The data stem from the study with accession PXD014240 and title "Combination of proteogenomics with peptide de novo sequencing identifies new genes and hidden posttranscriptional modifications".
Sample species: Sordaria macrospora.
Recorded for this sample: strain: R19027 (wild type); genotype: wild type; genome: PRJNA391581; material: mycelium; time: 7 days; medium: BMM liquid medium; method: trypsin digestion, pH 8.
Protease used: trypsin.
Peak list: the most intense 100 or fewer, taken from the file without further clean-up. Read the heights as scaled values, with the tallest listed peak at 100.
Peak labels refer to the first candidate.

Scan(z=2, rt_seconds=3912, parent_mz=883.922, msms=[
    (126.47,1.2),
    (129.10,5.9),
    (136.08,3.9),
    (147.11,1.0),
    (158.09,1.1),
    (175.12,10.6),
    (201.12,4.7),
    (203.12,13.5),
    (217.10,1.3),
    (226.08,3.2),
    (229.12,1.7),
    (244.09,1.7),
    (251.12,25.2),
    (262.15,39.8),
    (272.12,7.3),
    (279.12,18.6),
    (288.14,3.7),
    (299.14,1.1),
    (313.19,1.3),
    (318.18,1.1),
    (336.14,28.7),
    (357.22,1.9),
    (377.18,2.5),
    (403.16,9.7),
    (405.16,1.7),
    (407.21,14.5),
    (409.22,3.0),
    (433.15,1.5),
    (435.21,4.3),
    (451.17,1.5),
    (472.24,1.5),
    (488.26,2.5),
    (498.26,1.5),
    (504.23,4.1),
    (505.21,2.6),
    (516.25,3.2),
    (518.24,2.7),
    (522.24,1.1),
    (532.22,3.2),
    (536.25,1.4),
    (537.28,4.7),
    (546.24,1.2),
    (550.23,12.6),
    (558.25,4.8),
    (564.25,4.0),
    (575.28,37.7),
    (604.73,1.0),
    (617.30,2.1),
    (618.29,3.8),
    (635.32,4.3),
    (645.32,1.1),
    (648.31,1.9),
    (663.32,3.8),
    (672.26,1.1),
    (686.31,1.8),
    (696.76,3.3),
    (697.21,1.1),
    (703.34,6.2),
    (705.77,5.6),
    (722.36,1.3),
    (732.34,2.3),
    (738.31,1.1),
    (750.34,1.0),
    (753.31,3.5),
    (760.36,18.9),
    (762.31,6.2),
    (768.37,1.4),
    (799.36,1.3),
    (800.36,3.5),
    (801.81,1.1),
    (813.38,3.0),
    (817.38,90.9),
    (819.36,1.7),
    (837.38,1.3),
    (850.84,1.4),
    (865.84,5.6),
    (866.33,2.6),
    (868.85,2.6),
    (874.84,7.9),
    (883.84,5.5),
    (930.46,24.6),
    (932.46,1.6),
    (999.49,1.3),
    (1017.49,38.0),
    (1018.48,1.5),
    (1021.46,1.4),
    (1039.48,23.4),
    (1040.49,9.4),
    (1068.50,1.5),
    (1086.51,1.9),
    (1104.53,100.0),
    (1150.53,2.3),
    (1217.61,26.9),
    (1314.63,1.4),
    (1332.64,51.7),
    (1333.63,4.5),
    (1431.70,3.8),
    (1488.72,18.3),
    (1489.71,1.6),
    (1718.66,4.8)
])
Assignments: {"158.09": "y1-NH3", "175.12": "y1", "201.12": "IS internal", "229.12": "DI internal", "251.12": "a2", "262.15": "y2", "272.12": "GVD internal", "279.12": "b2", "288.14": "MGV internal", "336.14": "b3", "377.18": "y3", "403.16": "MGVD internal", "407.21": "a4", "435.21": "b4", "532.22": "b5-H2O", "550.23": "b5", "558.25": "y5-NH3", "575.28": "y5", "635.32": "a6", "663.32": "b6", "686.31": "y6-NH3", "703.34": "y6", "732.34": "b7-H2O", "750.34": "b7", "760.36": "y7", "799.36": "y8-H2O", "817.38": "y8", "837.38": "b8", "930.46": "y9", "932.46": "b9-H2O", "999.49": "y10-H2O", "1017.49": "y10", "1086.51": "y11-H2O", "1104.53": "y11", "1217.61": "y12", "1314.63": "y13-H2O", "1332.64": "y13", "1431.70": "y14", "1488.72": "y15"}
Proposed peptide: FMGVDISSIGGQPTDSR
Match confidence: 0.99
Modifications: none
Molecular formula: C74H119N21O27S
Matched intensity: 76%
Backbone bonds with an ion: 14 of 16
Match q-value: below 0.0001
Taxon: Sordaria macrospora
Measured neutral mass: 1765.829 Da